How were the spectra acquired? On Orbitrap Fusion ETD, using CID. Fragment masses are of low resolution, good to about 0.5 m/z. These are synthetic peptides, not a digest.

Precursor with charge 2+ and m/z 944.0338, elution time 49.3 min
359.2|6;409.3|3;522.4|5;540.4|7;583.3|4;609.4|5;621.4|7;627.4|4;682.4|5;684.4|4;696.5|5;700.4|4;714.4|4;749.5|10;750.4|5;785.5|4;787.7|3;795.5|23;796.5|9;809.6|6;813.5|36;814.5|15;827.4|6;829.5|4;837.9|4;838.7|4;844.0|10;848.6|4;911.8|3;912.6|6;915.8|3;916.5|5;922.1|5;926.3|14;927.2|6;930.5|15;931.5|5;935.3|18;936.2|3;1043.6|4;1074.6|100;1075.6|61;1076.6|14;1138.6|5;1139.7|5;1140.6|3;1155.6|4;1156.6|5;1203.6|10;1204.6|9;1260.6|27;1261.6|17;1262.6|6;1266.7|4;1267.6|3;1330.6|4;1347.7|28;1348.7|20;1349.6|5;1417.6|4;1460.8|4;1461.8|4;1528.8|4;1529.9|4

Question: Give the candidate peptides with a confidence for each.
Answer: LVTLLSGEPEVQYVALR
Match confidence: 99%
Not ruled out: none

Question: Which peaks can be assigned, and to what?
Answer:
359.2 y3
409.3 b4-H2O
522.4 b5-H2O
540.4 b5
609.4 b6-H2O
621.4 y5
627.4 b6
684.4 b7
749.5 y6
750.4 y6 13C
785.5 a8
795.5 b8-H2O
796.5 b8-H2O 13C
813.5 b8
814.5 b8 13C
848.6 y7
935.3 precursor-H2O^2
1074.6 y9
1075.6 y9 13C
1138.6 b11
1203.6 y10
1204.6 y10 13C
1260.6 y11
1261.6 y11 13C
1266.7 b12
1267.6 b12 13C
1330.6 y12-NH3
1347.7 y12
1348.7 y12 13C
1460.8 y13
1461.8 y13 13C
1528.8 b14
1529.9 b14 13C

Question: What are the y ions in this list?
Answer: y3, y5, y6, y7, y9, y10, y11, y12 and y13.